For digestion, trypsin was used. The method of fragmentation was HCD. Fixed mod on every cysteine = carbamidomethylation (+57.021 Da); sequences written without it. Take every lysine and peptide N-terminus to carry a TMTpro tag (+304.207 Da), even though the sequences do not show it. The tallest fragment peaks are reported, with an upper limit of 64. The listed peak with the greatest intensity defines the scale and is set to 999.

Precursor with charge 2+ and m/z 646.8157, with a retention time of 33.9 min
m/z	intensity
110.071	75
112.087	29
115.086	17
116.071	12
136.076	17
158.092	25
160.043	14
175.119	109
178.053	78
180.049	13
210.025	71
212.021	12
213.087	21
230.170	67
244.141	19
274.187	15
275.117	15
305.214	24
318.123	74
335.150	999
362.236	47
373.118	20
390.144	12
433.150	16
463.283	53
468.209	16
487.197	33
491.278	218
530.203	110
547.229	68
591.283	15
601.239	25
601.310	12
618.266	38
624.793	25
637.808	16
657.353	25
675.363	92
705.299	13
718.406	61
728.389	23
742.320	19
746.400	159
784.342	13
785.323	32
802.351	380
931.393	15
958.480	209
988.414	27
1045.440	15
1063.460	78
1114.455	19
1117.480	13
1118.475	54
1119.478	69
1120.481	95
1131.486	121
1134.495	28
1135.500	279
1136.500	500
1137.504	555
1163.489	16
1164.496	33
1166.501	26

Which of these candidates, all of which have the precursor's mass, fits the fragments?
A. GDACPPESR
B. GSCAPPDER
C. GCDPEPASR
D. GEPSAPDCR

Which one? D, GEPSAPDCR.

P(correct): 0.99
Explained peaks: imm. R-17 at 112.087, y1-17 at 158.092, y1 at 175.119, int. PD at 213.087, intact tag at 305.214, y2-17 at 318.123, y2 at 335.150, b1 at 362.236, int. PDC at 373.118, y3-17 at 433.150, a2 at 463.283, int. PSAPD at 468.209, b2 at 491.278, y4-17 at 530.203, y4 at 547.229, y5-17 at 601.239, y5 at 618.266, precursor-18^2+ at 637.808, b4-18 at 657.353, b4 at 675.363, y6 at 705.299, a5 at 718.406, b5-18 at 728.389, b5 at 746.400, y7-18 at 784.342, y7-17 at 785.323, y7 at 802.351, y8 at 931.393, b7 at 958.480